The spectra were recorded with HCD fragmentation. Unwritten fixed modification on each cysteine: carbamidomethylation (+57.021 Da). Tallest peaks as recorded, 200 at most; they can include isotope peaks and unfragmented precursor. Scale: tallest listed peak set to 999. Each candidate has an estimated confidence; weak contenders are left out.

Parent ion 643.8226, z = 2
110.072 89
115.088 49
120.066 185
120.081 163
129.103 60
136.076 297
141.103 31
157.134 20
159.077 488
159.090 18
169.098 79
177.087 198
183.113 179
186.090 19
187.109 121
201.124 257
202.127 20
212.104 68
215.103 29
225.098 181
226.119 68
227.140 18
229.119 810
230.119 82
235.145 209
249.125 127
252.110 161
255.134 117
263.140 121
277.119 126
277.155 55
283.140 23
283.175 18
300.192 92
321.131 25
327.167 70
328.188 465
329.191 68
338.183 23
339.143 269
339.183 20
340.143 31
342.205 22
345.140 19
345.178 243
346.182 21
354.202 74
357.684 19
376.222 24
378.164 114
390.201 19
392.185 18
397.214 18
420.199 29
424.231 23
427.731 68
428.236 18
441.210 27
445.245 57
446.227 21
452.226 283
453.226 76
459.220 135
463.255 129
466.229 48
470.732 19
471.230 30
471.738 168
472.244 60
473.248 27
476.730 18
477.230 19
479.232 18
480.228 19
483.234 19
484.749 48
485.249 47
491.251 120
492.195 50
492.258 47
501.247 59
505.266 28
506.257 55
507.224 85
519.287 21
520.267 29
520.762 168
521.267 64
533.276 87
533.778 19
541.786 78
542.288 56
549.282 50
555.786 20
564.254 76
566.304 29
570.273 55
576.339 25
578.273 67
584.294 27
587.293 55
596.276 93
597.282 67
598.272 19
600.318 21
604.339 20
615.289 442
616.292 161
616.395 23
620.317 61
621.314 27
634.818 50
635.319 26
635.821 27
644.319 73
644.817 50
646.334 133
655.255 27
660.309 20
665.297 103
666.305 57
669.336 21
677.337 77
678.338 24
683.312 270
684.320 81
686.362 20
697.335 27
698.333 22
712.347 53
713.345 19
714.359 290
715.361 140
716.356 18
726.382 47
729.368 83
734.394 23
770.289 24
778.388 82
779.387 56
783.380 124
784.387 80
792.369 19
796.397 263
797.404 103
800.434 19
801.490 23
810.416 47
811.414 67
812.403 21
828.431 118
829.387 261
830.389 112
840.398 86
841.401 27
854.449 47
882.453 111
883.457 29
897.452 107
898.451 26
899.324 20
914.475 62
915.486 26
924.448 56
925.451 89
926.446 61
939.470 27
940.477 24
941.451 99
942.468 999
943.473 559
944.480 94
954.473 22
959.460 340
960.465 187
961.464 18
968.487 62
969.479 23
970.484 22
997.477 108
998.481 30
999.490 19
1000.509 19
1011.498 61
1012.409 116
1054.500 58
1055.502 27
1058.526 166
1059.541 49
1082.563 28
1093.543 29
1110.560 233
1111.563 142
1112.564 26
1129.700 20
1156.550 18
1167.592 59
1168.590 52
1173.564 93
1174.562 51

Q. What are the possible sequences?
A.
1. LDVYLSHNPAGT 0.99

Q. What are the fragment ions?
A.
| m/z | ion |
|---|---|
| 942.468 | b8 |
| 229.119 | b2 |
| 943.473 | b8 13C |
| 159.077 | y2-H2O |
| 328.188 | b3 |
| 959.460 | y9 |
| 136.076 | imm. Y |
| 452.226 | int(LSHN) |
| 683.312 | y7 |
| 339.143 | int(SHN) |
| 796.397 | y8 |
| 201.124 | a2 |
| 345.178 | y4 |
| 1110.560 | b10 |
| 235.145 | int(VY-CO) |
| 177.087 | y2 |
| 960.465 | y9 13C |
| 120.066 | y1 |
| 225.098 | int(SH) |
| 471.738 | b8++ |
| 520.762 | y10-H2O++ |
| 1058.526 | y10 |
| 252.110 | int(HN) |
| 1111.563 | b10 13C |
| 459.220 | y5 |
| 463.255 | a4 |
| 187.109 | int(DV-CO) |
| 263.140 | int(VY) |
| 491.251 | b4 |
| 828.431 | b7 |
| 378.164 | int(DVY) |
| 665.297 | y7-H2O |
| 797.404 | y8 13C |
| 941.451 | y9-H2O |
| 944.480 | b8 13C2 |
| 1173.564 | y11 |
| 596.276 | y6 |
| 300.192 | a3 |
| 110.072 | imm. H |
| 925.451 | b8-NH3 |
| 230.119 | b2 13C |
| 778.388 | y8-H2O |
| 684.320 | y7 13C |
| 169.098 | int(PA) |
| 453.226 | int(LSHN) 13C |
| 327.167 | y4-H2O |
| 212.104 | int(NP) |
| 329.191 | b3 13C |
| 226.119 | int(PAG) |
| 578.273 | y6-H2O |
| 597.282 | y6 13C |
| 521.267 | y10-H2O++ 13C |
| 914.475 | a8 |
| 926.446 | b8-NH3 13C |
| 472.244 | b8++ 13C |
| 1167.592 | b11 |
| 501.247 | int(YLSH) |
| 666.305 | y7-H2O 13C |
| 779.387 | y8-H2O 13C |
| 277.155 | int(YL) |
| 1168.590 | b11 13C |
| 1174.562 | y11 13C |
| 634.818 | p-H2O++ |
| 810.416 | b7-H2O |
| 492.258 | b4 13C |
| 141.103 | int(PA-CO) |
| 340.143 | int(SHN) 13C |
| 471.230 | y9-H2O++ |
| 215.103 | int(DV) |
| 520.267 | b9++ |
| 1093.543 | b10-NH3 |
| 420.199 | int(HNPA) |
| 1082.563 | a10 |
| 635.821 | p-H2O++ 13C2 |
| 441.210 | y5-H2O |
| 584.294 | b11++ |
| 1112.564 | b10 13C2 |
| 635.319 | p-H2O++ 13C |
| 915.486 | a8 13C |
| 321.131 | int(SHN-H2O) |
| 576.339 | a5 |
| 376.222 | int(VYL) |
| 338.183 | int(LSH) |
| 283.140 | int(NPA) |
| 346.182 | y4 13C |
| 202.127 | a2 13C |
| 604.339 | b5 |
| 555.786 | b10++ |
| 800.434 | a7 |
| 961.464 | y9 13C2 |